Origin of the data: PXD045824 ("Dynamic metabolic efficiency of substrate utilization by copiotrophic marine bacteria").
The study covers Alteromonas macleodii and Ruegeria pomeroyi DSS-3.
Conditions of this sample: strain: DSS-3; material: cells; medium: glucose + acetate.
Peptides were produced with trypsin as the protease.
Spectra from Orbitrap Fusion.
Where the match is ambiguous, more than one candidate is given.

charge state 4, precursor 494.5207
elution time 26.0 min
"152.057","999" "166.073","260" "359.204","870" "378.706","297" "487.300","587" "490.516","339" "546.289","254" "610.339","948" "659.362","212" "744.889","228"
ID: RNAAPGERPAAKPGDKPSR
Confidence in the match: about even, 60%
Competing matches: anything else, about even, 40%
Neutral mass: 1974.054 Da
Marked peaks: 359.20 y_3, 378.71 y_7^2+, 487.30 y_4, 546.29 b_11^2+, 610.34 b_12^2+, 744.89 b_15^2+